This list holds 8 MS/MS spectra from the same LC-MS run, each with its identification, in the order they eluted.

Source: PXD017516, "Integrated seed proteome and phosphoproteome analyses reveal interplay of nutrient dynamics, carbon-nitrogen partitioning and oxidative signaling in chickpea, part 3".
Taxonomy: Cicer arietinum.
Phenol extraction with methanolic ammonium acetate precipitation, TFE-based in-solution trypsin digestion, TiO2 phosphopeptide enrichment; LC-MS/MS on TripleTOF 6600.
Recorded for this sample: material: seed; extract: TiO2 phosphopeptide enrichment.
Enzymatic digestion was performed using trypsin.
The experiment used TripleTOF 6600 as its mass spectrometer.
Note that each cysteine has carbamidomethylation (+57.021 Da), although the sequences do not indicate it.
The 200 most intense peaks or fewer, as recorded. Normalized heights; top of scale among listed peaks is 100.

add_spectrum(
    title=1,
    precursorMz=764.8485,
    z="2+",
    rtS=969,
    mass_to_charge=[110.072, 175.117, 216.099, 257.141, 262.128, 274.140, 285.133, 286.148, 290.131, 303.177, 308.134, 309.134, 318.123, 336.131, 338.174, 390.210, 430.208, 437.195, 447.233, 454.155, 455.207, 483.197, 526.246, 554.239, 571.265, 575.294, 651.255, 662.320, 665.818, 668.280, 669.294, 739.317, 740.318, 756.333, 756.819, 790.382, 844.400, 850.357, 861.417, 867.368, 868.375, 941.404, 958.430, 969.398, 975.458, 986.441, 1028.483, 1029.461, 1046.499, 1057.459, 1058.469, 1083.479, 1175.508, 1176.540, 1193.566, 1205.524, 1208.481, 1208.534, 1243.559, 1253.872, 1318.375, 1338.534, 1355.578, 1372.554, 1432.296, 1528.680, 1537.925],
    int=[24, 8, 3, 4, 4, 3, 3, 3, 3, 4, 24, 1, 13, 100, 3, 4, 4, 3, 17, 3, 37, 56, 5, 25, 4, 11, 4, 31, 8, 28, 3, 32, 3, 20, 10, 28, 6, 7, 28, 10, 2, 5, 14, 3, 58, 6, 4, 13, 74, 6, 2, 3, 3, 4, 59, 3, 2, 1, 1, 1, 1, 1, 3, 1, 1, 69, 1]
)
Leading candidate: [Gln->pyro-Glu]-QSHFANAQSQGSQR
ID confidence: 0.99
Precursor error: +0.6 ppm
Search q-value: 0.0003
Taxon: Cicer arietinum
Fragment annotation: 175.117 = y1 | 303.177 = y2 | 390.210 = y3 | 447.233 = y4 | 575.294 = y5 | 662.320 = y6 | 790.382 = y7 | 861.417 = y8 | 975.458 = y9 | 1046.499 = y10 | 1193.566 = y11 | 665.818 = y12++ | 336.131 = b3 | 483.197 = b4 | 554.239 = b5 | 668.280 = b6 | 739.317 = b7 | 867.368 = b8 | 286.148 = y2-NH3 | 430.208 = y4-NH3 | 844.400 = y8-NH3 | 958.430 = y9-NH3 | 1028.483 = y10-H2O | 1029.461 = y10-NH3 | 1176.540 = y11-NH3 | 318.123 = b3-H2O | 651.255 = b6-NH3 | 850.357 = b8-NH3 | 308.134 = a3 | 455.207 = a4 | 756.333 = parent-NH3++ | 1528.680 = parent | 216.099 = QS internal | 257.141 = HF-CO internal | 285.133 = HF internal | 110.072 = imm. H | 309.134 = a3 isotope | 740.318 = b7 isotope | 868.375 = b8 isotope

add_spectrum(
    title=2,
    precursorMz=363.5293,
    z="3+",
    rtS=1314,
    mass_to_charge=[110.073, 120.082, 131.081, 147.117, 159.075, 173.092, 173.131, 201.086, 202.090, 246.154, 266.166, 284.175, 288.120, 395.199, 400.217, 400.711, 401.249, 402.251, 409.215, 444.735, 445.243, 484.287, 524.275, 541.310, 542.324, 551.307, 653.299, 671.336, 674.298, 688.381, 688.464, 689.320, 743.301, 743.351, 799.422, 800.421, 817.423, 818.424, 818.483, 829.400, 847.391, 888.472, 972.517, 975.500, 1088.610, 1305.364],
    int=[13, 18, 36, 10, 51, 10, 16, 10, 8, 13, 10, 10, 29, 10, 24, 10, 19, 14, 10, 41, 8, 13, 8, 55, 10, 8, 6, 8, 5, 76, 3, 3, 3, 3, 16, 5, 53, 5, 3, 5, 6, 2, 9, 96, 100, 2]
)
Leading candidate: LSAEFGSLHK
ID confidence: 0.99
Precursor error: -0.1 ppm
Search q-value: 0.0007
Fragment annotation: 284.175 = y2 | 484.287 = y4 | 541.310 = y5 | 688.381 = y6 | 817.423 = y7 | 409.215 = y7++ | 888.472 = y8 | 444.735 = y8++ | 975.500 = y9 | 524.275 = y5-NH3 | 799.422 = y7-H2O | 400.217 = y7-H2O++ | 173.131 = a2 | 173.092 = AE-CO internal | 201.086 = AE internal | 288.120 = SAE internal | 110.073 = imm. H | 120.082 = imm. F | 800.421 = y7-H2O isotope | 818.424 = y7 isotope

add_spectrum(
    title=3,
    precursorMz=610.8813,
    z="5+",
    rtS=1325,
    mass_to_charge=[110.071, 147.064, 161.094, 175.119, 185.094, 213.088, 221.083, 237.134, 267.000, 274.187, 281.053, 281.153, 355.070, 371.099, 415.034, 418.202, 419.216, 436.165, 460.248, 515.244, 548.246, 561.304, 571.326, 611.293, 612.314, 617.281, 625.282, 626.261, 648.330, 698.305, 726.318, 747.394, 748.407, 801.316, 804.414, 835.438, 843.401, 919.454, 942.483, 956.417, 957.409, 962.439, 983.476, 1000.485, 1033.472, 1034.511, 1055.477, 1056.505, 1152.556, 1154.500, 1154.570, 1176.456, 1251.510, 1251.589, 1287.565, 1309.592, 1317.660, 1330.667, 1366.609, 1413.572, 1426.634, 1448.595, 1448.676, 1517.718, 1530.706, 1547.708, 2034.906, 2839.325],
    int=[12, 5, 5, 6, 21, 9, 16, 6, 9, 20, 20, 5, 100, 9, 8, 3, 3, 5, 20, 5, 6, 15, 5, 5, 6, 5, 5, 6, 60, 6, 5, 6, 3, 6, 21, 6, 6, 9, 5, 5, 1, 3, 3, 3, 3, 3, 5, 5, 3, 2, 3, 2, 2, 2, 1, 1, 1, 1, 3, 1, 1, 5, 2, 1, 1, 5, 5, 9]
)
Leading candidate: DPADNSHTTTQVVHVYDHNDGVSTGEVR
ID confidence: 0.90
Precursor error: -2.0 ppm
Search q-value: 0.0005
Taxon: Cicer arietinum
Fragment annotation: 175.119 = y1 | 274.187 = y2 | 460.248 = y4 | 561.304 = y5 | 281.153 = y5++ | 648.330 = y6 | 747.394 = y7 | 804.414 = y8 | 919.454 = y9 | 1033.472 = y10 | 1547.708 = y14 | 1056.505 = y19++ | 213.088 = b2 | 1366.609 = b13 | 1152.556 = y11-H2O | 1530.706 = y14-NH3 | 625.282 = b12-H2O++ | 1287.565 = b24-NH3++ | 185.094 = a2 | 237.134 = VH internal | 110.071 = imm. H

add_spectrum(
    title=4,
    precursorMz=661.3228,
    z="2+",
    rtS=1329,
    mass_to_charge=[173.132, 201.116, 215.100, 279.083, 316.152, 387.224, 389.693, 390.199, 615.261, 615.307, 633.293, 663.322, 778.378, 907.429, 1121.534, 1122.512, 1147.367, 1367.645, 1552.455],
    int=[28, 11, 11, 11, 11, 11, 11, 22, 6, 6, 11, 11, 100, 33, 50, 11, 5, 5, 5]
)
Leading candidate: SIDVEPQYSGAR
ID confidence: 0.90
Precursor error: +0.0 ppm
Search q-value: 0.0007
Taxon: Cicer arietinum
Fragment annotation: 778.378 = y7 | 389.693 = y7++ | 907.429 = y8 | 1121.534 = y10 | 316.152 = b3 | 663.322 = y6-H2O | 173.132 = a2

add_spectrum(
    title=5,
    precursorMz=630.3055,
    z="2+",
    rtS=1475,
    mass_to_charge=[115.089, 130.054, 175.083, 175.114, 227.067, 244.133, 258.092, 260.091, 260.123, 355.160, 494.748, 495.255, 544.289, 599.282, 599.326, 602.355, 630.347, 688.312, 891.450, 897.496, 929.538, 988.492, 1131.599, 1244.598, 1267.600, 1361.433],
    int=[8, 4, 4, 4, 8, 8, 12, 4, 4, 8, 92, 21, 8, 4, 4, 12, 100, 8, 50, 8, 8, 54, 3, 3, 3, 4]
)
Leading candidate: GDVPCENSLLR
ID confidence: 0.90
Precursor error: -0.9 ppm
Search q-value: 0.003
Taxon: Cicer arietinum
Fragment annotation: 602.355 = y5 | 891.450 = y7 | 988.492 = y8 | 494.748 = y8++ | 544.289 = y9++ | 244.133 = a3 | 258.092 = PC internal

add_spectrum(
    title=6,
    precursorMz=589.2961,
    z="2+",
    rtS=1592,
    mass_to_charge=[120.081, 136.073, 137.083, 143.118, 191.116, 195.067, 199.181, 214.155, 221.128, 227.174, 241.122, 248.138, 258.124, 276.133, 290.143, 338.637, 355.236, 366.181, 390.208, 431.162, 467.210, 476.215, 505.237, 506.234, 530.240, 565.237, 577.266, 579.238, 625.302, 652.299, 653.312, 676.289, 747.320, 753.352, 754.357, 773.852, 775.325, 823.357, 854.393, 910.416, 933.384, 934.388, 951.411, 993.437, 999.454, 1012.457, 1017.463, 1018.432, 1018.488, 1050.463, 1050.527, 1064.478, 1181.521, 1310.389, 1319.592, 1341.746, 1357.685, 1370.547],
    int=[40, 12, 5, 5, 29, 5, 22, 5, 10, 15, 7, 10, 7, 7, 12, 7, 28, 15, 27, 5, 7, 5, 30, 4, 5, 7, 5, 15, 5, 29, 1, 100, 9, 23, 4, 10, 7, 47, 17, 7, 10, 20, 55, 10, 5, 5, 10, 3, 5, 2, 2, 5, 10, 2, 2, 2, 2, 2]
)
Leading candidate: LLQFPSSDDR
ID confidence: 0.99
Precursor error: +0.1 ppm
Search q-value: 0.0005
Taxon: Cicer arietinum
Fragment annotation: 290.143 = y2 | 579.238 = y5 | 676.289 = y6 | 823.357 = y7 | 951.411 = y8 | 476.215 = y8++ | 227.174 = b2 | 355.236 = b3 | 934.388 = y8-NH3 | 467.210 = y8-H2O++ | 199.181 = a2 | 248.138 = QF-CO internal | 276.133 = QF internal | 120.081 = imm. F

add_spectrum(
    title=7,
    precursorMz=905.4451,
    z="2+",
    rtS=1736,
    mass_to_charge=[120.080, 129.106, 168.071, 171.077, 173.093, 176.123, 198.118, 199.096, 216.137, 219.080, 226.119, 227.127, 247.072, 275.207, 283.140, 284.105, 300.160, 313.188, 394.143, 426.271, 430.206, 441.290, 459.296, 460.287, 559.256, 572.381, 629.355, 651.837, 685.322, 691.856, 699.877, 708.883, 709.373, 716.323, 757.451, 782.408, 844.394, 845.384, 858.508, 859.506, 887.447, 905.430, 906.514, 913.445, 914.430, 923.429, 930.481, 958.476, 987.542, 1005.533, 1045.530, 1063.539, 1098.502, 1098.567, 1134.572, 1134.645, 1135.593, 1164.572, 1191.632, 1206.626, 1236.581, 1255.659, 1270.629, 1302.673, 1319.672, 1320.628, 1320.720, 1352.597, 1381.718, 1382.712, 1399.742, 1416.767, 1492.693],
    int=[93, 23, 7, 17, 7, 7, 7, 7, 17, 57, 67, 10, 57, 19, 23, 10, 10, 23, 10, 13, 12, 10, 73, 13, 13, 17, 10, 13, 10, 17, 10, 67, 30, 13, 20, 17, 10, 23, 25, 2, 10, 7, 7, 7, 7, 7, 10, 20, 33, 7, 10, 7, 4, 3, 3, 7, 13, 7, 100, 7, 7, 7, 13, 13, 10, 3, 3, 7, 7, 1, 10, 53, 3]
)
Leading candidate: DMFPQGFETANLPSKK
ID confidence: 0.99
Precursor error: -0.6 ppm
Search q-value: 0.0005
Fragment annotation: 275.207 = y2 | 459.296 = y4 | 572.381 = y5 | 757.451 = y7 | 858.508 = y8 | 987.542 = y9 | 1191.632 = y11 | 1319.672 = y12 | 1416.767 = y13 | 708.883 = y13++ | 782.408 = y14++ | 247.072 = b2 | 394.143 = b3 | 441.290 = y4-H2O | 1302.673 = y12-NH3 | 651.837 = y12-NH3++ | 1399.742 = y13-NH3 | 699.877 = y13-H2O++ | 219.080 = a2 | 173.093 = TA internal | 226.119 = PQ internal | 283.140 = PQG internal | 313.188 = PSK internal | 426.271 = LPSK internal | 430.206 = FPQG internal | 120.080 = imm. F | 859.506 = y8 isotope

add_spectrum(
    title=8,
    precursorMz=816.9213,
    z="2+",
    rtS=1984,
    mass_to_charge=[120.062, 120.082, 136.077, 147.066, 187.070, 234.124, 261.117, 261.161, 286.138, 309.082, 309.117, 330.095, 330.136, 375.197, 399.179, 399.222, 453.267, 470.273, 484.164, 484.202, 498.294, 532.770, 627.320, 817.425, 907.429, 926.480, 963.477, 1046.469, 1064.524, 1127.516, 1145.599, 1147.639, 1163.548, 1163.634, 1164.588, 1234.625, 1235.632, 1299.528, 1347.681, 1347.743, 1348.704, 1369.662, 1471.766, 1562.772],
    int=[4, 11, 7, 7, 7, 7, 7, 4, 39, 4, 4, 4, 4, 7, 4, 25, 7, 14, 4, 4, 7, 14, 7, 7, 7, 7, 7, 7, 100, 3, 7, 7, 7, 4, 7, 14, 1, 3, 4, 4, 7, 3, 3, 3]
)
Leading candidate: DAVIAVPPYFGQAER
ID confidence: 0.90
Precursor error: -1.7 ppm
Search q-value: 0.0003
Taxon: Cicer arietinum
Fragment annotation: 375.197 = y3 | 1064.524 = y9 | 532.770 = y9++ | 1234.625 = y11 | 1347.681 = y12 | 187.070 = b2 | 286.138 = b3 | 399.222 = b4 | 926.480 = b9 | 120.082 = imm. F | 136.077 = imm. Y | 1235.632 = y11 isotope